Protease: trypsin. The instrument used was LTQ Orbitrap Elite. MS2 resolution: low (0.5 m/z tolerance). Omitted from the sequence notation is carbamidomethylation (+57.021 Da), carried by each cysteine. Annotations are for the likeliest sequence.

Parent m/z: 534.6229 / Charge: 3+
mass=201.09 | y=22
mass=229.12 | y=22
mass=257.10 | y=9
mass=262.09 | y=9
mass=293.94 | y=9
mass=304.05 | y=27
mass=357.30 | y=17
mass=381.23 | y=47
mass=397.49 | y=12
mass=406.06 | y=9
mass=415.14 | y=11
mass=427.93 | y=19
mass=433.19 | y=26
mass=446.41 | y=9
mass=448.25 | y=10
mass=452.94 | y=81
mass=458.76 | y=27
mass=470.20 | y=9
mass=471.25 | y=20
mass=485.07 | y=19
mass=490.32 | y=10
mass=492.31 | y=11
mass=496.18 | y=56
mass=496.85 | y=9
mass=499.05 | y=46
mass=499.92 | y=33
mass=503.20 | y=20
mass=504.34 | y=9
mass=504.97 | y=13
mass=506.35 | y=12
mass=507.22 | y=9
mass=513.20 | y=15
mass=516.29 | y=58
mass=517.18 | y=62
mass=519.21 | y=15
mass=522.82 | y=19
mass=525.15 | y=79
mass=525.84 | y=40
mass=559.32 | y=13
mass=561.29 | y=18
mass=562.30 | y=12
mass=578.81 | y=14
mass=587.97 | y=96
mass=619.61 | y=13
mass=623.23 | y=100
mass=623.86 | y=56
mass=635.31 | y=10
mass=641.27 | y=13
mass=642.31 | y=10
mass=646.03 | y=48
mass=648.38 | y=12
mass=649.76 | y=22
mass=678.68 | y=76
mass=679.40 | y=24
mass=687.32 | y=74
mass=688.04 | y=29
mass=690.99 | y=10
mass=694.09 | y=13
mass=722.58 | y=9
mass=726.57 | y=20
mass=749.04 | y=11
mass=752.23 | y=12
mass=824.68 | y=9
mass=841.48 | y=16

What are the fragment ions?
304.05 y2 +ER, 433.19 y3 +E, 561.29 y4 +K, 648.38 y5 +S, 381.23 y6(2+) +L, 559.32 y9(2+) +IKD, 587.97 y10(2+) +G, 623.23 y11(2+) +A, 687.32 y12(2+) +Q, 229.12 b2 +DL, 357.30 b3 +Q, 841.48 b8, 649.76 b12(2+), 415.14 y3-H2O, 201.09 a2

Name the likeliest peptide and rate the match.
- DLQAGIKDLSKEER [99%]

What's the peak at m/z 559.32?
The ion observed at m/z 559.32 is y9(2+). It represents the last 9 residues (IKDLSKEER), charge 2+.

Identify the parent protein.
RalA-binding protein 1 (RALBP1, A0A8C0QDN5), residues 415 to 428; number of other genes with the same peptide: 1.

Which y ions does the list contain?
y2, y3, y4, y5, y6, y9, y10, y11 and y12.

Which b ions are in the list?
b2, b3, b8 and b12.